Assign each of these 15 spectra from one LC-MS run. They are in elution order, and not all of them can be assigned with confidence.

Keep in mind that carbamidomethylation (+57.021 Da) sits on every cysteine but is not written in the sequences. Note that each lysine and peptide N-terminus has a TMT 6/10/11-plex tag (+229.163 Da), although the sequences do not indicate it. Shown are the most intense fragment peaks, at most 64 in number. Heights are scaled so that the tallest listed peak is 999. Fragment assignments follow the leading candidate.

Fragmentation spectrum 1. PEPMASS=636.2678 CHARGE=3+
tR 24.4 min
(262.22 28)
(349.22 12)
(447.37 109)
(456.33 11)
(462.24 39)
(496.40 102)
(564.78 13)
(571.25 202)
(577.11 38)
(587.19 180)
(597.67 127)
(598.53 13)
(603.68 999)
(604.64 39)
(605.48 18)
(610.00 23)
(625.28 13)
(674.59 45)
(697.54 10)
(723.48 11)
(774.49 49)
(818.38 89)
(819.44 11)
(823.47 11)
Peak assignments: y2 (262.22), y4 (462.24), y5 (577.11), y8 (818.38), b7-H3PO4²⁺ (496.40), b11-H3PO4²⁺ (674.59), b13-H3PO4²⁺ (774.49), parent-H3PO4³⁺ (603.68), y8 iso1 (819.44)
Peptide call: S[Phospho]GSRPQS[Phospho]PSGDAESR
Reliability: 0.50
Alternative assignments: SGS[Phospho]RPQS[Phospho]PSGDAESR, 0.35; none of these, 0.15

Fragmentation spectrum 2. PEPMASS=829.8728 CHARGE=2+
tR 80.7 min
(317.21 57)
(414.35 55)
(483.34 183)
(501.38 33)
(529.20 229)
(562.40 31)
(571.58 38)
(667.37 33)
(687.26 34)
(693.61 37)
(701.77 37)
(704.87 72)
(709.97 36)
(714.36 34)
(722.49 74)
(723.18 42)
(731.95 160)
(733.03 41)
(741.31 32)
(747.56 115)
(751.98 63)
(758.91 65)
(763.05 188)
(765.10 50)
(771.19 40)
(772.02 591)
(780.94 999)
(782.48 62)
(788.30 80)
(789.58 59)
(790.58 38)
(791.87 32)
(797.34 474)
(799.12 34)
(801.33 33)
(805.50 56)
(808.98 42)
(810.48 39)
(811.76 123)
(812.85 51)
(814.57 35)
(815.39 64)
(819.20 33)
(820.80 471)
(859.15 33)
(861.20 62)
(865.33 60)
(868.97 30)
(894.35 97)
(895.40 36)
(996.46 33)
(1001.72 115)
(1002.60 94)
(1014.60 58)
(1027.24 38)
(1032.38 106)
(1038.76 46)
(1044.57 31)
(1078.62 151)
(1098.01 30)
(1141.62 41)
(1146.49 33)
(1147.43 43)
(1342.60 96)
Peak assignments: y5 (529.20), y7 (797.34), y8 (894.35), y10 (1078.62), y12 (1342.60), b1 (317.21), y11-H3PO4 (1147.43), b3-H3PO4 (483.34), b5-H3PO4 (667.37), b5-H2O (747.56), b7-H3PO4 (865.33), b8-H3PO4 (1032.38), parent-H3PO4²⁺ (780.94), parent-H2O²⁺ (820.80), y8 iso1 (895.40)
Peptide call: SPS[Phospho]PSPTS[Phospho]PGSLR
Reliability: 0.55
Alternative assignments: SPSPS[Phospho]PTS[Phospho]PGSLR, 0.40

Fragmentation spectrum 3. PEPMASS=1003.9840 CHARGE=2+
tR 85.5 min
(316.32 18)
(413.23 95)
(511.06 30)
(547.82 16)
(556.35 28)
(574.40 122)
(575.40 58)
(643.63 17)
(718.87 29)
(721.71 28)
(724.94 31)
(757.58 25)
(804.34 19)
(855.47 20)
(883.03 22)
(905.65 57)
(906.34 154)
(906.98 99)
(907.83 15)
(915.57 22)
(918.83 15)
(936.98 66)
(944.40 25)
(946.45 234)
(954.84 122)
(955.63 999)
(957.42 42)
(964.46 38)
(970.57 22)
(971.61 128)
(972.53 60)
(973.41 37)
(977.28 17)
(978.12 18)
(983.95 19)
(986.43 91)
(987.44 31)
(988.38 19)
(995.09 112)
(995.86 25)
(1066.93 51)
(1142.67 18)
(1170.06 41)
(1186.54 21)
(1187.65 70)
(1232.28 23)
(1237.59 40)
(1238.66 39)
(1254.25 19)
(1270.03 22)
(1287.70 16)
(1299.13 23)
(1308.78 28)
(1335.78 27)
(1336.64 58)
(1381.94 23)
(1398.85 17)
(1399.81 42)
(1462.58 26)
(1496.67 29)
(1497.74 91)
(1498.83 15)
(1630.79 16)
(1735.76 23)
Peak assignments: y3 (574.40), y6 (855.47), y11 (1399.81), y12 (1496.67), b3 (511.06), y3-H2O (556.35), y6-H3PO4 (757.58), y8-H3PO4 (986.43), y12-H3PO4 (1398.85), b3-H3PO4 (413.23), b6-H2O (804.34), b7-NH3 (906.34), b12-H3PO4 (1335.78), parent-H3PO4²⁺ (954.84), parent-H2O²⁺ (995.09), y3 iso1 (575.40), y8-H3PO4 iso1 (987.44)
Peptide call: GGS[Phospho]PLTTTQGGS[Phospho]PTK
Reliability: 0.75
Alternative assignments: GGS[Phospho]PLT[Phospho]TTQGGSPTK, 0.10; GGS[Phospho]PLTT[Phospho]TQGGSPTK, 0.05

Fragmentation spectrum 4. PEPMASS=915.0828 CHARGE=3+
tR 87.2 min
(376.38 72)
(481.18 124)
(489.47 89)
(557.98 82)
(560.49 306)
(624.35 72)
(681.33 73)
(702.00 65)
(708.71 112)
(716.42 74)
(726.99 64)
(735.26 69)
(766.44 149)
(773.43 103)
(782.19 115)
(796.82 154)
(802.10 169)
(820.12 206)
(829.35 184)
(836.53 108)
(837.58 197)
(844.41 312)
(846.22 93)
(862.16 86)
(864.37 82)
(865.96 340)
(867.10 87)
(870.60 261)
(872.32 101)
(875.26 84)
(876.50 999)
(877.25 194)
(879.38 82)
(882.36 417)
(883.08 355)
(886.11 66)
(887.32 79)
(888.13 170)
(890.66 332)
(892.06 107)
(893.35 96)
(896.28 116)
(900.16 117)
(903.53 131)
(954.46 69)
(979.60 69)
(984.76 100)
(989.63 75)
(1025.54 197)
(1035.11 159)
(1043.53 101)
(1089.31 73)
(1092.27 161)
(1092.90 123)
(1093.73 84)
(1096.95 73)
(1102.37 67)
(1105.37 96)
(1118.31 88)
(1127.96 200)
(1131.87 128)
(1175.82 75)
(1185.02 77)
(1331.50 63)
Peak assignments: y1 (376.38), y2 (489.47), y3 (560.49), y5 (716.42), y6 (773.43), y15²⁺ (820.12), y16²⁺ (903.53), y21²⁺ (1131.87), b2 (481.18), b6 (837.58), b8 (1105.37), b10 (1331.50), b11²⁺ (702.00), b12²⁺ (766.44), b13²⁺ (802.10), b20²⁺ (1092.90), b21²⁺ (1127.96), y8-NH3 (870.60), y11-H3PO4²⁺ (557.98), b14-H3PO4²⁺ (836.53), b14-H2O²⁺ (876.50), parent-H3PO4³⁺ (882.36)
Peptide call: NHPGSDTS[Phospho]PEAEAS[Phospho]SGGGGVALK
Reliability: 0.45
Alternative assignments: NHPGSDTS[Phospho]PEAEASS[Phospho]GGGGVALK, 0.40; none of these, 0.15

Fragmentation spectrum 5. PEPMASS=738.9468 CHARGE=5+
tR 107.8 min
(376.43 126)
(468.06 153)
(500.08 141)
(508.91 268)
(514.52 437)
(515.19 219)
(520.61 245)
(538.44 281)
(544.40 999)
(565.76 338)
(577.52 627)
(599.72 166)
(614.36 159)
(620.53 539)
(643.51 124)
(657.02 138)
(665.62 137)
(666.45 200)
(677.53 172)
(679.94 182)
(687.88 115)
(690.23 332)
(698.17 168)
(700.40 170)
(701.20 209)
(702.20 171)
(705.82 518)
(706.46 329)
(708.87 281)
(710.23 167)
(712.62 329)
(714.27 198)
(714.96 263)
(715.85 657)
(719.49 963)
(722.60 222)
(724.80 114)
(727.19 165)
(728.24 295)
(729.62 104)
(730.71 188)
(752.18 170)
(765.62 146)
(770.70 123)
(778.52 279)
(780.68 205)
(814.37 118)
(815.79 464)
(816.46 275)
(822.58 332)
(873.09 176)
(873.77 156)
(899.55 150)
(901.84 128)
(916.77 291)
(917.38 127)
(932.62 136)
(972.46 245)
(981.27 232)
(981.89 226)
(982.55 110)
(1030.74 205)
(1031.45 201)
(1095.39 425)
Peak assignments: y11²⁺ (679.94), y16²⁺ (916.77), y17²⁺ (981.27), y20²⁺ (1095.39), b6²⁺ (508.91), b7²⁺ (565.76), b11²⁺ (752.18), b12²⁺ (780.68), parent-H3PO4⁵⁺ (719.49)
Peptide call: KAEGATLSNATGAVESTSQAGDRGS[Phospho]VSS[Phospho]YDR
Reliability: 0.20
Alternative assignments: KAEGATLSNATGAVESTSQAGDRGS[Phospho]VS[Phospho]SYDR, 0.20; KAEGATLSNATGAVESTSQAGDRGSVS[Phospho]S[Phospho]YDR, 0.15; KAEGATLSNATGAVESTS[Phospho]QAGDRGSVSS[Phospho]YDR, 0.05; none of these, 0.40

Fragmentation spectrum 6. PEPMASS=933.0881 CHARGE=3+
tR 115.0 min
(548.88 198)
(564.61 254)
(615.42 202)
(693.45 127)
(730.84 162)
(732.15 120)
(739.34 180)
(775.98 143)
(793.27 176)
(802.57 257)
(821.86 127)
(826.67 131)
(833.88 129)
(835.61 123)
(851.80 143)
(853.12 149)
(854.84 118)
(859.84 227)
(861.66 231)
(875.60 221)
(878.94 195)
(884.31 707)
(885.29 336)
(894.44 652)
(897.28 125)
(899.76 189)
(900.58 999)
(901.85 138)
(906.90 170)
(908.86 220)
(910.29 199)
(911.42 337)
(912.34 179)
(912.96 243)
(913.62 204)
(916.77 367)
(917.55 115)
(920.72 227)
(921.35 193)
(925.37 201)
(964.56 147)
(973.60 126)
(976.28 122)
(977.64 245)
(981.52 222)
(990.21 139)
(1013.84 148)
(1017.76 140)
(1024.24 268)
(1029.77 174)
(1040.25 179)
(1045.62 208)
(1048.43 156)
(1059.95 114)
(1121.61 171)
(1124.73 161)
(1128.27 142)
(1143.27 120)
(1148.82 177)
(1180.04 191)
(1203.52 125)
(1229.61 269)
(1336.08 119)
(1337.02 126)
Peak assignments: nothing assigned
Peptide call: no peptide assigned

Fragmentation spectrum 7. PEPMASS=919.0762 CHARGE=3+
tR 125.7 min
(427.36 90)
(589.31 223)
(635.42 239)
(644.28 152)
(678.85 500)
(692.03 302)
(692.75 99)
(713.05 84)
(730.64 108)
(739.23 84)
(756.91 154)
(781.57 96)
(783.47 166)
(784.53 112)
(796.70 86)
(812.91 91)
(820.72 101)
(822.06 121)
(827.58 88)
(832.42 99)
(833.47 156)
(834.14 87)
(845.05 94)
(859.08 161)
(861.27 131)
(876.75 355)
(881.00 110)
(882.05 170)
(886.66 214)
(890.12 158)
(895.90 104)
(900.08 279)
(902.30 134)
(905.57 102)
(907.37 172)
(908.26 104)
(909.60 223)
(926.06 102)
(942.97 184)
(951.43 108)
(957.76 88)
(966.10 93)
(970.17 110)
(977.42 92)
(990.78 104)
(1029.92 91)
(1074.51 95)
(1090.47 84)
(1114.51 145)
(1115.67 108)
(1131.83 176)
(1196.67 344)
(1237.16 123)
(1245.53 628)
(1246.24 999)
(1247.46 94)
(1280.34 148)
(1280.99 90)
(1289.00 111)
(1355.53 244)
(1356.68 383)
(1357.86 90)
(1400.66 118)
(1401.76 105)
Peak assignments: y10 (1114.51), y13 (1355.53), b6 (833.47), b11 (1400.66), b20²⁺ (1131.83), b22²⁺ (1245.53), b23²⁺ (1289.00), y8-H2O (902.30), b16-H2O²⁺ (909.60), parent-H3PO4³⁺ (886.66), y10 iso1 (1115.67), b11 iso1 (1401.76)
Peptide call: TLSQSSES[Phospho]GTLPSGPPGHTMEVSC
Reliability: 0.35
Alternative assignments: TLS[Phospho]QSSESGTLPSGPPGHTMEVSC, 0.20; TLSQSSESGT[Phospho]LPSGPPGHTMEVSC, 0.10; TLSQS[Phospho]SESGTLPSGPPGHTMEVSC, 0.10; none of these, 0.25

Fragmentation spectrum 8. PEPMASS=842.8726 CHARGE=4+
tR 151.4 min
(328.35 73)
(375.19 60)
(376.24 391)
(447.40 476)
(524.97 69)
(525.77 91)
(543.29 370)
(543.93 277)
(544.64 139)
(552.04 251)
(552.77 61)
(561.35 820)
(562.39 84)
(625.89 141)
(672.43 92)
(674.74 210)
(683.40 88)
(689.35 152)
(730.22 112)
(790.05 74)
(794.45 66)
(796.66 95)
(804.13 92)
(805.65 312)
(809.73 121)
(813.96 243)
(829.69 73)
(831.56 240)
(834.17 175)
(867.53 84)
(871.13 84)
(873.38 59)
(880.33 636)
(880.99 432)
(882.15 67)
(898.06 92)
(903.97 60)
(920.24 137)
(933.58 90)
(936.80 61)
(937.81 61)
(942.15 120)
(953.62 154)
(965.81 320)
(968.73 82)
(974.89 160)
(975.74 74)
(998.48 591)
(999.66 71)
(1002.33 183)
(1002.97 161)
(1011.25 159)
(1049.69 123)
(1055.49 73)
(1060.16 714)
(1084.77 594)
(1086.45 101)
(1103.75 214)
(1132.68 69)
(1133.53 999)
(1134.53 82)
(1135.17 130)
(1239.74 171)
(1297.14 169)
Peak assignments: y1 (376.24), y2 (447.40), y3 (561.35), y4 (689.35), y8 (1103.75), y9²⁺ (625.89), y10²⁺ (683.40), y12²⁺ (805.65), b8 (1055.49), b16²⁺ (1002.33), b17²⁺ (1060.16), b18²⁺ (1133.53), b20²⁺ (1239.74), b21²⁺ (1297.14), y3-H2O (543.29), b14-H3PO4²⁺ (831.56), b16-H3PO4²⁺ (953.62), b17-H3PO4²⁺ (1011.25), b18-H3PO4²⁺ (1084.77), b14²⁺ or b15-H3PO4²⁺ (880.33), y3 iso1 (562.39)
Peptide call: MGQAGS[Phospho]TISNS[Phospho]HAQPFDFPDDSQNAK
Reliability: 0.25
Alternative assignments: MGQAGS[Phospho]TIS[Phospho]NSHAQPFDFPDDSQNAK, 0.25; MGQAGST[Phospho]ISNS[Phospho]HAQPFDFPDDSQNAK, 0.15; MGQAGST[Phospho]IS[Phospho]NSHAQPFDFPDDSQNAK, 0.10; none of these, 0.25

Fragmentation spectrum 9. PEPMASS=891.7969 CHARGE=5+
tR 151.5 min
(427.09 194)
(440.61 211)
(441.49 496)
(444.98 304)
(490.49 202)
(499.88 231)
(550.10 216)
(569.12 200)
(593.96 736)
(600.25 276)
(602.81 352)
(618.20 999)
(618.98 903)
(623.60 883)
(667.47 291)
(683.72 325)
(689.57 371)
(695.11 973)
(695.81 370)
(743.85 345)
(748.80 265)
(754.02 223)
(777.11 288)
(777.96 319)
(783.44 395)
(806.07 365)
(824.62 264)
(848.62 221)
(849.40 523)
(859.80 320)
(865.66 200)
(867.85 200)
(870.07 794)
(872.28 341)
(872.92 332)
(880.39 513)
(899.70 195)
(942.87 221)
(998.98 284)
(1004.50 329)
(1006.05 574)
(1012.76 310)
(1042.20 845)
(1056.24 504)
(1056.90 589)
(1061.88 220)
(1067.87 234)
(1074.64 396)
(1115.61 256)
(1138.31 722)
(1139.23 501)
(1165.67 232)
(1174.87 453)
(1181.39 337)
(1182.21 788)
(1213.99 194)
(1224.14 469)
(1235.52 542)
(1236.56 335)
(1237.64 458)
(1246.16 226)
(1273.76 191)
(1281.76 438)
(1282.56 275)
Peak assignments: y6 (783.44), y7 (880.39), y7²⁺ (440.61), y10 (1235.52), y20²⁺ (1181.39), b19-H3PO4²⁺ (1042.20), b21-H2O²⁺ (1213.99), y9 or y19²⁺ (1138.31), parent-H3PO4⁵⁺ (872.28), y10 iso1 (1236.56)
Peptide call: ASQPS[Phospho]PPAQEAGYSTLAQSYTPDHPSELPEEPSS[Phospho]PQER
Reliability: 0.60
Alternative assignments: ASQPS[Phospho]PPAQEAGYSTLAQSYTPDHPSELPEEPS[Phospho]SPQER, 0.10; AS[Phospho]QPSPPAQEAGYSTLAQSYTPDHPSELPEEPSS[Phospho]PQER, 0.05; none of these, 0.25

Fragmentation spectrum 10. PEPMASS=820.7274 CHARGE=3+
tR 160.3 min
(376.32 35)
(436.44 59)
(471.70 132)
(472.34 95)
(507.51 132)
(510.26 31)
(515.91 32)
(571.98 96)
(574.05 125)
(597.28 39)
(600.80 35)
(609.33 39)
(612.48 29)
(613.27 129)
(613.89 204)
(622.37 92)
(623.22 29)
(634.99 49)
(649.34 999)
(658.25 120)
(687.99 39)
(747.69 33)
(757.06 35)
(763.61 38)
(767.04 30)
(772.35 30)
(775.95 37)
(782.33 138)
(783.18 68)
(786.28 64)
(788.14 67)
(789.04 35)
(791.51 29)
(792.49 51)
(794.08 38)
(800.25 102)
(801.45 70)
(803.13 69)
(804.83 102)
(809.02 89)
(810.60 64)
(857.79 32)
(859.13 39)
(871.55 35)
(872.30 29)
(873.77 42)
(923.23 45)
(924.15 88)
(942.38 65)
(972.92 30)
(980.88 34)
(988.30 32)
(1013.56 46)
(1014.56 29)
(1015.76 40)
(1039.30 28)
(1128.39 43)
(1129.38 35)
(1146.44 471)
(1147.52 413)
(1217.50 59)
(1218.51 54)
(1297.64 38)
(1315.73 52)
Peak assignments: y4 (510.26), y5 (597.28), y10 (1146.44), y10²⁺ (574.05), y11 (1217.50), y11²⁺ (609.33), b3 (658.25), b6 (871.55), b7 (942.38), b7²⁺ (471.70), b8 (1013.56), b8²⁺ (507.51), b9²⁺ (571.98), b10²⁺ (622.37), b5-H2O (782.33), b10-H2O²⁺ (613.27), b11-H2O²⁺ or b11-NH3²⁺ (649.34), b5 or b14²⁺ (800.25), b5-H2O iso1 (783.18), b8 iso1 (1014.56), y10 iso1 (1147.52), y11 iso1 (1218.51)
Peptide call: WEIAAAAAETAPTSTYSS[Phospho]PAR
Reliability: 0.70
Alternative assignments: WEIAAAAAETAPTSTYS[Phospho]SPAR, 0.10; WEIAAAAAETAPTSTY[Phospho]SSPAR, 0.05; WEIAAAAAETAPTS[Phospho]TYSSPAR, 0.05

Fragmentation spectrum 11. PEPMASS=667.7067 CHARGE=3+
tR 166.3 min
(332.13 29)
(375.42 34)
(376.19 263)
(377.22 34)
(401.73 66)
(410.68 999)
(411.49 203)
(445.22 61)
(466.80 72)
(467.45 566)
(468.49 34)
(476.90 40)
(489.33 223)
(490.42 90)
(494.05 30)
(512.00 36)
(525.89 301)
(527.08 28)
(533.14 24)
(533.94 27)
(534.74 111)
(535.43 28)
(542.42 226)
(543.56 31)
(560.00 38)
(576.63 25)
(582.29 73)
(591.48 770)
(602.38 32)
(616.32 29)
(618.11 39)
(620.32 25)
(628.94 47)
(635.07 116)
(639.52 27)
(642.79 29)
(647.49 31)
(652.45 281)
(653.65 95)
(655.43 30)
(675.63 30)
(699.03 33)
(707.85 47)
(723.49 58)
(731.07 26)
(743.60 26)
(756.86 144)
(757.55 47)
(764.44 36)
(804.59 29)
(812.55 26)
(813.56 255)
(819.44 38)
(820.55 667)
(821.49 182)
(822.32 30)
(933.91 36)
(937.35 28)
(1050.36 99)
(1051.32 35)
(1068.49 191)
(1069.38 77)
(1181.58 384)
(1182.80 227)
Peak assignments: y1 (376.19), y2 (489.33), y3 (652.45), y4 (723.49), y5 (820.55), y5²⁺ (410.68), y6²⁺ (467.45), b8 (1068.49), b8²⁺ (534.74), b9 (1181.58), b9²⁺ (591.48), b12²⁺ (756.86), b13²⁺ (813.56), b7-H2O (937.35), b8-H2O²⁺ (525.89), b9-H3PO4²⁺ (542.42), b12-H3PO4²⁺ (707.85), b13-H3PO4²⁺ (764.44), parent-H3PO4³⁺ (635.07), y1 iso1 (377.22), y2 iso1 (490.42), y3 iso1 (653.65), y5 iso1 (821.49), b8 iso1 (1069.38)
Peptide call: SVSTS[Phospho]PSILPAYLK
Reliability: 0.75
Alternative assignments: SVST[Phospho]SPSILPAYLK, 0.10; SVS[Phospho]TSPSILPAYLK, 0.10

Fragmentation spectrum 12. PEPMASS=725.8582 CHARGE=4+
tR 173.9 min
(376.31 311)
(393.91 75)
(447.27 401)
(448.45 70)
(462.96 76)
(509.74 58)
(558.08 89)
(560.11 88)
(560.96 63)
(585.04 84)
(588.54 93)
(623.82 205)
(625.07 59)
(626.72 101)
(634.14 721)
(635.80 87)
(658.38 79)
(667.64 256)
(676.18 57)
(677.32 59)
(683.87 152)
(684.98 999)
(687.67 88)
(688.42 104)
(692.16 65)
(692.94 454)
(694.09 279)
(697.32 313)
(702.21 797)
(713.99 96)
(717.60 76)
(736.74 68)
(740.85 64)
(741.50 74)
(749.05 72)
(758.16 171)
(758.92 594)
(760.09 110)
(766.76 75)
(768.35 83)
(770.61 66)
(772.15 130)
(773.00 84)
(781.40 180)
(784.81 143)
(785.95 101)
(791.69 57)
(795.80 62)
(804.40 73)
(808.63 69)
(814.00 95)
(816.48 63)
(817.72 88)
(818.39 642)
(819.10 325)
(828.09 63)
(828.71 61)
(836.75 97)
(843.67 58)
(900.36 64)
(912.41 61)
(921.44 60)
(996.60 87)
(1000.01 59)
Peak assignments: y1 (376.31), y2 (447.27), y11²⁺ (740.85), y12²⁺ (784.81), b4 (684.98), b13²⁺ (818.39), y3 or a3 (560.11), y8²⁺ or y9-H3PO4²⁺ (585.04), b12-H2O²⁺ or a5 (758.16), y5-H2O or b5-H2O (768.35), y2 iso1 (448.45)
Peptide call: MQVPTAEEMSSLTPESS[Phospho]PELAK
Reliability: 0.70
Alternative assignments: MQVPTAEEMSSLTPES[Phospho]SPELAK, 0.15; MQVPTAEEMSSLT[Phospho]PESSPELAK, 0.05

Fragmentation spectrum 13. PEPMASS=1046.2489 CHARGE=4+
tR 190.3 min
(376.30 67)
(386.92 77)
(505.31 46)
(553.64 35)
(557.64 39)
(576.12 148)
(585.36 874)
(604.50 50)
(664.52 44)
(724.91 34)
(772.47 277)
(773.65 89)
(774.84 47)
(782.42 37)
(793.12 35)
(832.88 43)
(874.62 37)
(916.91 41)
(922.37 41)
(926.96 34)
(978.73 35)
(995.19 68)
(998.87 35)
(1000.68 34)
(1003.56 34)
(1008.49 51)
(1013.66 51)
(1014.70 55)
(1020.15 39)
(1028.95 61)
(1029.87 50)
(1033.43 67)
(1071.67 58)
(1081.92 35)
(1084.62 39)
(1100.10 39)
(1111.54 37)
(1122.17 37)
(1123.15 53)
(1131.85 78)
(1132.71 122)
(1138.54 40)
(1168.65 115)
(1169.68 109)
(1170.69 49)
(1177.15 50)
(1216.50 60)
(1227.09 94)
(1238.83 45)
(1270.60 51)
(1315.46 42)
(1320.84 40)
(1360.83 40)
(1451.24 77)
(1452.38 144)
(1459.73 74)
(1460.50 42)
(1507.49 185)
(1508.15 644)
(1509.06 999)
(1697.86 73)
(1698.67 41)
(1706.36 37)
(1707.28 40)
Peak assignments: y1 (376.30), y2 (505.31), y3 (604.50), y5 (772.47), y5²⁺ (386.92), y8 (1071.67), y9 (1168.65), b12²⁺ (724.91), b17²⁺ (995.19), b25²⁺ (1451.24), b26²⁺ (1508.15), y9-H2O²⁺ (576.12), b21-H3PO4²⁺ (1177.15), b24-H3PO4²⁺ (1320.84), y5 iso1 (773.65)
Peptide call: GHDLSPLASDILTNTS[Phospho]GSMDEGDDYLPPTTPAVEK
Reliability: 0.20
Alternative assignments: GHDLSPLASDILTNTSGS[Phospho]MDEGDDYLPPTTPAVEK, 0.20; GHDLSPLASDILTNT[Phospho]SGSMDEGDDYLPPTTPAVEK, 0.15; GHDLSPLASDILT[Phospho]NTSGSMDEGDDYLPPTTPAVEK, 0.15; none of these, 0.30

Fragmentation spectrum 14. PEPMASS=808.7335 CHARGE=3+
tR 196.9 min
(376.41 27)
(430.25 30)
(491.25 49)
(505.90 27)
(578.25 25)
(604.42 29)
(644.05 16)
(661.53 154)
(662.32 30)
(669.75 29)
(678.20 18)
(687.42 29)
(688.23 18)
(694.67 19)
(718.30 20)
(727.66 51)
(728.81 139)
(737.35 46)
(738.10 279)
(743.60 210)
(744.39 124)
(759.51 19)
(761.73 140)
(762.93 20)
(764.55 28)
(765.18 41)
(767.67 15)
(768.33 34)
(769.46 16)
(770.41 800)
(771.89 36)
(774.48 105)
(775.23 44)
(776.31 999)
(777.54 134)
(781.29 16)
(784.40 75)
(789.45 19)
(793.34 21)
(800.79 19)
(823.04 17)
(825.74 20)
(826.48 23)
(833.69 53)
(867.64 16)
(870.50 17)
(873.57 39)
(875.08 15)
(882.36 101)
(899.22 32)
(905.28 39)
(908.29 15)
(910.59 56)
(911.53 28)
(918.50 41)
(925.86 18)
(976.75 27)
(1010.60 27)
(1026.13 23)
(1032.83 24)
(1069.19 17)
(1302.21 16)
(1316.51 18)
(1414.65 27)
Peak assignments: y1 (376.41), y2 (491.25), y3 (604.42), y4 (661.53), y5 (774.48), y7 (1010.60), y7²⁺ (505.90), b2 (430.25), b10 (1414.65), b13²⁺ (882.36), b5-H3PO4 (687.42), b10-H3PO4 (1316.51), b13-H3PO4²⁺ (833.69), b15-H3PO4²⁺ (918.50), parent-H3PO4³⁺ (776.31)
Peptide call: SLSTS[Phospho]GES[Phospho]LYHVLGLDK
Reliability: 0.35
Alternative assignments: SLST[Phospho]SGES[Phospho]LYHVLGLDK, 0.25; SLS[Phospho]TSGES[Phospho]LYHVLGLDK, 0.20; none of these, 0.20

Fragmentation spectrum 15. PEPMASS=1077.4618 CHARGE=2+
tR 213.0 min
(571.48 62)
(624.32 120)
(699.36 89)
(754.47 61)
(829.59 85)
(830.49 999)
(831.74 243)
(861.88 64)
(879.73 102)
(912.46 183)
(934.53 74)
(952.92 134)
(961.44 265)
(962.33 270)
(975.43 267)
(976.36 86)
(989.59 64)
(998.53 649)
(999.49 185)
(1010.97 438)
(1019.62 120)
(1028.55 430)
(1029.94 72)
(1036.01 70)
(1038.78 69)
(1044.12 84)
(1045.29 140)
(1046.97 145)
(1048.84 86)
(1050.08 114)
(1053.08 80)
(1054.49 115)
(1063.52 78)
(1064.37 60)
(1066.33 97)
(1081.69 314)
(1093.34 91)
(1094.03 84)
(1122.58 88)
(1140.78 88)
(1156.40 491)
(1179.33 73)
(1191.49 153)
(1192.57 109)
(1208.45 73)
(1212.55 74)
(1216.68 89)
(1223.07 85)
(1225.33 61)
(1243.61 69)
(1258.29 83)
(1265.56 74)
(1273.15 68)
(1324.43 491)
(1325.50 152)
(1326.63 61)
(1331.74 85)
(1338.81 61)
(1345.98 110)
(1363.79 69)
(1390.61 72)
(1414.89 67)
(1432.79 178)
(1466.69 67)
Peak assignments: y5 (624.32), y8 (975.43), y9 (1156.40), y11 (1324.43), b3 (571.48), b4 (699.36), b5 (830.49), b7 (998.53), b10 (1363.79), b8-H3PO4 (1081.69), b10-H3PO4 (1265.56), b11-H3PO4 (1432.79), parent-H3PO4²⁺ (1028.55), y8 iso1 (976.36), b7 iso1 (999.49), y11 iso1 (1325.50)
Peptide call: ILDQMPAT[Phospho]PSS[Phospho]PMYVD
Reliability: 0.85
Alternative assignments: none of these, 0.15
PTMs: phosphorylation on T8 and phosphorylation on S11 | Theoretical neutral mass: 2152.9066 Da | Precursor error: +1.1 ppm | Matched intensity: 48% | Backbone bonds with an ion: 7 of 15 | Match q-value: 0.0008

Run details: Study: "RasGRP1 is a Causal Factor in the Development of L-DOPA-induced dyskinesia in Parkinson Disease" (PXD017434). Source organism: Mus musculus. Striatum lysed in RIPA, acetone precipitated, reduced/alkylated, trypsin digested, TMT labelled and pooled; phosphopeptides enriched with Fe-NTA; nanoLC on PepMap C18 (240 min gradient), Orbitrap Fusion SPS-MS3. The sample: material: striatum; treatment: L-DOPA; extract: phosphopeptide enrichment (Fe-NTA). Digestion of the proteins employed trypsin. Which instrument and fragmentation? Orbitrap Fusion and CID. Fragments were measured at unit resolution, so match them within 0.5 m/z.